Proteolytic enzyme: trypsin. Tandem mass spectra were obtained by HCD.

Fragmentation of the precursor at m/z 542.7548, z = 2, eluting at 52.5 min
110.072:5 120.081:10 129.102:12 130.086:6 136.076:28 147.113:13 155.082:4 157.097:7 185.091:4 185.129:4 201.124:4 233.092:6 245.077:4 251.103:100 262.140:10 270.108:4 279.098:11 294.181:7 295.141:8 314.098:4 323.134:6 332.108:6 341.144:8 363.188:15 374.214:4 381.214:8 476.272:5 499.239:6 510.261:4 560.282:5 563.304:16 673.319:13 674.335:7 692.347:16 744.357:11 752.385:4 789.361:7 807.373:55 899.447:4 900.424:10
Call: SPGNSFNSFK
Probability: 99%
Modifications: none
Molecular formula: C48H69N13O16
Calculated monoisotopic mass: 1083.4985 Da
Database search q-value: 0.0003
Measured neutral mass: 1083.495 Da
Order taken from the database: G3-N7
Peak identities:
110.072 5 none
120.081 10 imm. F
129.102 12 y1-H2O
130.086 6 y1-NH3
136.076 28 none
147.113 13 y1
155.082 4 none
157.097 7 a2
185.091 4 b2
185.129 4 none
201.124 4 none
233.092 6 none
245.077 4 none
251.103 100 none
262.140 10 none
270.108 4 none
279.098 11 none
294.181 7 y2
295.141 8 none
314.098 4 none
323.134 6 none
332.108 6 none
341.144 8 none
363.188 15 none
374.214 4 none
381.214 8 y3
476.272 5 none
499.239 6 y9²⁺
510.261 4 none
560.282 5 none
563.304 16 none
673.319 13 none
674.335 7 none
692.347 16 none
744.357 11 none
752.385 4 none
789.361 7 none
807.373 55 none
899.447 4 none
900.424 10 y8
Likely interfering peptide: DYDESLTDK [z=2] - 262.14 y2, 279.10 b2, 363.19 y3, 476.27 y4, 563.30 y5, 692.35 y6, 807.37 y7